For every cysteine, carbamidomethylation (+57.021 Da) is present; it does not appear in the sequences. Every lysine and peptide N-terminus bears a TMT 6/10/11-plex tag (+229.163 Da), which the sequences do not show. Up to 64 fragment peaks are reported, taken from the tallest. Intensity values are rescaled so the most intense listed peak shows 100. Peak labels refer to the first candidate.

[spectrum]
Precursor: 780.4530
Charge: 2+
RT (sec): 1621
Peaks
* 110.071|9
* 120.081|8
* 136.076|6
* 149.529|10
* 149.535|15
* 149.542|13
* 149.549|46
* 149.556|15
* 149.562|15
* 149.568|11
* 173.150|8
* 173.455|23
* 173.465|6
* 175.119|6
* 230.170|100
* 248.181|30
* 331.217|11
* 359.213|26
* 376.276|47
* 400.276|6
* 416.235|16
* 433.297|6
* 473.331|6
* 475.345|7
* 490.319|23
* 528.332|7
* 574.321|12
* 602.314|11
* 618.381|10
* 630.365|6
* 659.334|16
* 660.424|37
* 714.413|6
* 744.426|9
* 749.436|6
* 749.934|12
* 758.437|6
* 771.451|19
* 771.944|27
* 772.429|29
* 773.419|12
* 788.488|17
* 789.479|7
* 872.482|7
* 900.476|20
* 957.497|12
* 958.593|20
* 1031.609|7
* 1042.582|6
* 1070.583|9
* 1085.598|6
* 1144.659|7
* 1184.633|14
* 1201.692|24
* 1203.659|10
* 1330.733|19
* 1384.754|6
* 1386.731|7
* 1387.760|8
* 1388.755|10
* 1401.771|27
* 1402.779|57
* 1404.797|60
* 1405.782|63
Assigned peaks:
mz,ion
376.276,y1
490.319,y2
660.424,y4
788.488,y5
958.593,y7
1144.659,y8
1201.692,y9
359.213,b1
416.235,b2
602.314,b3
659.334,b4
772.429,b5
900.476,b6
957.497,b7
1070.583,b8
1184.633,b9
331.217,a1
574.321,a3
744.426,a5
872.482,a6
1042.582,a8
771.451,prec-H2O(2+)
771.944,prec-NH3(2+)
230.170,tag ion
Top candidate: EGWGLQGLNK - 0.99
Precursor error: +2.6 ppm; Intensity explained: 46%; Backbone bonds with an ion: 9 of 9; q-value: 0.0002; Protein match: Mitochondrial 2-oxodicarboxylate carrier (SLC25A21, Q9BQT8); Location: 161-170; Organism: Homo sapiens; Neutral mass: 1558.891 Da; Order not fixed by the main ion series: none

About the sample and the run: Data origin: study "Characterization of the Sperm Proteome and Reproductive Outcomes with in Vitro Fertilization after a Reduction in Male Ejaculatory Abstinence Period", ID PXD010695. The biological source of the sample is Homo sapiens. Experimental condition: material: sperm from semen; clinical group: normal. Proteins were digested with trypsin. Instrument: Orbitrap Fusion (fragmentation by HCD).